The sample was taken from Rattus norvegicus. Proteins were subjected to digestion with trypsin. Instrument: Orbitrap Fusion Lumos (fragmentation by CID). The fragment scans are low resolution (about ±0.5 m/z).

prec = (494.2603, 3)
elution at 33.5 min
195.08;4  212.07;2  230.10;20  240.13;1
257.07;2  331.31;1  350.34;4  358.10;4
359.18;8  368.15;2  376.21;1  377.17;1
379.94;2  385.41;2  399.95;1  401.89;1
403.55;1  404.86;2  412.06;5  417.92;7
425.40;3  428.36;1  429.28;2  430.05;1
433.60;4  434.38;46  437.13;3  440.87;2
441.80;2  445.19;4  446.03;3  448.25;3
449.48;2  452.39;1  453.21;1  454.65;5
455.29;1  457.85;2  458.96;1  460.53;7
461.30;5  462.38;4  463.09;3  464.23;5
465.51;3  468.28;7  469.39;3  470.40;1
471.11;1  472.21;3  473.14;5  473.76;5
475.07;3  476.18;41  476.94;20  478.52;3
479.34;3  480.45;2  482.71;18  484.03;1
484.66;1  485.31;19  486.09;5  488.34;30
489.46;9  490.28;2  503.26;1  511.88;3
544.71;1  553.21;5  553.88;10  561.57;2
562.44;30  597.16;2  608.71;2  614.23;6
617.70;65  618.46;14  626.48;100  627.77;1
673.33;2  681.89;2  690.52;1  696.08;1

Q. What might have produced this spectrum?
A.
* TQQQQPAHGEK(+229.16) (prob. 0.99)

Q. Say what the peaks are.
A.
434.38  y6²⁺
626.48  y9²⁺
230.10  b2
358.10  b3
614.23  b5
562.44  y3 or y8²⁺